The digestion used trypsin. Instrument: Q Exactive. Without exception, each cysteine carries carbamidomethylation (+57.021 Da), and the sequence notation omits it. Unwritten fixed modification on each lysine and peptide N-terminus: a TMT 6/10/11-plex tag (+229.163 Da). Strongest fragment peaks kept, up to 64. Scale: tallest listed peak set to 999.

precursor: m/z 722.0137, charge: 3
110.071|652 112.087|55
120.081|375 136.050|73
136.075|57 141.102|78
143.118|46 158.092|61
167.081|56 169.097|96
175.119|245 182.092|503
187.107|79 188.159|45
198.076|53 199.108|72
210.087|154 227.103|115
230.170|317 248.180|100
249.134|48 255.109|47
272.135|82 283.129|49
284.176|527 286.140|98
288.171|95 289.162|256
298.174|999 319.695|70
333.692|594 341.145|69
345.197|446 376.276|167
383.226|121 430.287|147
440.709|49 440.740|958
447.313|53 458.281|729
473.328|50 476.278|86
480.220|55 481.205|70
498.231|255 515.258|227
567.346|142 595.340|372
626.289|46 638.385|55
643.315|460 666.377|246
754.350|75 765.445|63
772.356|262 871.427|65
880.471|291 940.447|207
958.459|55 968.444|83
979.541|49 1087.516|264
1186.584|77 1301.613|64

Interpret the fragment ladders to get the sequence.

The precursor at m/z 722.0137, charge 3+, has a neutral mass of 2163.019 Da.

y series, C-terminal end first, starting from the mass of water plus a proton (19.018):
y1 175.119: +156.101 = R
y2 289.162: +114.043 = N
y4 515.258: +226.096 = possibly E + P (order not shown)
y(n) 643.315: +128.057 = possibly Q, or A + G (order not shown)
y(n) 772.356: +129.041 = E
y(n) 871.427: +99.071 = V
Taking the last y ion from MH+ leaves 1292.60 = residues not identified by this step

b-ion series, N-terminus onward, starting at 1.007 (a proton):
b1 345.197: +344.190 = D with the terminal +229.16
b2 458.281: +113.084 = L/I
b3 595.340: +137.059 = H
b4 666.377: +71.037 = A
b5 765.445: +99.068 = V
b6 880.471: +115.026 = D
b7 979.541: +99.070 = V

Given the precursor mass, the b ion at 979.541 and the y ion at 871.427 break bonds that are 314.07 apart: residues not identified by this step

Putting the steps together: DLHAVDV[gap 314.07]VE[gap 128.057][gap 226.096]NR. This is not a full sequence. L stands for leucine or isoleucine, which have the same mass.

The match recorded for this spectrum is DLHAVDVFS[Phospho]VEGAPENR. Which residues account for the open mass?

- FS[Phospho]: calculated 314.067, observed 314.07
- GA: calculated 128.059, observed 128.057
- PE: calculated 226.095, observed 226.096
The peptide's calculated mass is 2163.020 Da.

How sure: 0.99
Ion assignments: [(110.071, "imm. H"), (112.087, "imm. R-NH3"), (120.081, "imm. F"), (141.102, "internal AP-CO"), (158.092, "y1-NH3"), (169.097, "internal AP"), (175.119, "y1"), (199.108, "internal PE-CO"), (227.103, "internal PE"), (230.170, "tag ion"), (272.135, "y2-NH3"), (286.140, "internal AVD"), (289.162, "y2"), (298.174, "b3^2"), (333.692, "b4^2"), (341.145, "internal PEN"), (345.197, "b1"), (383.226, "b5^2"), (430.287, "a2"), (440.740, "b6^2"), (458.281, "b2"), (498.231, "y4-NH3"), (515.258, "y4"), (567.346, "a3"), (595.340, "b3"), (626.289, "y6-NH3"), (638.385, "a4"), (643.315, "y6"), (666.377, "b4"), (754.350, "y7-H2O"), (765.445, "b5"), (772.356, "y7"), (871.427, "y8"), (880.471, "b6"), (940.447, "y9-H3PO4"), (979.541, "b7"), (1087.516, "y10-H3PO4"), (1186.584, "y11-H3PO4"), (1301.613, "y12-H3PO4")]